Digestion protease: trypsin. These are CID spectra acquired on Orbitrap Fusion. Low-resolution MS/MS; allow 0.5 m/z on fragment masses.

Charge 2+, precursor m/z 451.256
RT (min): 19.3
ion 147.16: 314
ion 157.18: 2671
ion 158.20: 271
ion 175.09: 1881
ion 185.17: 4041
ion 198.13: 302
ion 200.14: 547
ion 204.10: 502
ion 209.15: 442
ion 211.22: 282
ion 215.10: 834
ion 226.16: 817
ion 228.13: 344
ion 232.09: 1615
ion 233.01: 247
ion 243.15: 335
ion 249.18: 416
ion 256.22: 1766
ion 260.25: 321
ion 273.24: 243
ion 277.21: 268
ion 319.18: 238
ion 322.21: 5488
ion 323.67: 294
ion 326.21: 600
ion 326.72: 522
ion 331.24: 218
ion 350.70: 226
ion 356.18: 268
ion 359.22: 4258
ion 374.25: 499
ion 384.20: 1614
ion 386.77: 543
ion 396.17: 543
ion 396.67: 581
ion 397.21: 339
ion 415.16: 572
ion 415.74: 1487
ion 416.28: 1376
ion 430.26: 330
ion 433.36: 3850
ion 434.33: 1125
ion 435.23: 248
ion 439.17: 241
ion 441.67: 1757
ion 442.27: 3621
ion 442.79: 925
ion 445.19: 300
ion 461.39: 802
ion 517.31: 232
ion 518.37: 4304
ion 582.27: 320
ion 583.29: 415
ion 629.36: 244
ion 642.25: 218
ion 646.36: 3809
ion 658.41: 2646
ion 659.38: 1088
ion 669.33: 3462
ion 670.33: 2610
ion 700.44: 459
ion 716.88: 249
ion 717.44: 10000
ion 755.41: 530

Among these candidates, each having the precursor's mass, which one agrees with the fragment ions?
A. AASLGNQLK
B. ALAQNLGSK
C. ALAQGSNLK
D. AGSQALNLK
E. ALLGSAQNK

Answer C: ALAQGSNLK. Match counts for b and y ions: 5 for A, 11 for B, 16 for C, 8 for D and 7 for E.

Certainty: 0.99
Fragment ions: 717.44 y7 | 518.37 y5 | 359.22 y7^2 | 185.17 b2 | 646.36 y6 | 442.27 p-H2O^2 | 157.18 a2 | 256.22 b3 | 384.20 b4 | 415.74 y8^2 | 461.39 y4 | 755.41 b8 | 374.25 y3 | 700.44 y7-NH3 | 228.13 a3 | 260.25 y2 | 147.16 y1 | 629.36 y6-NH3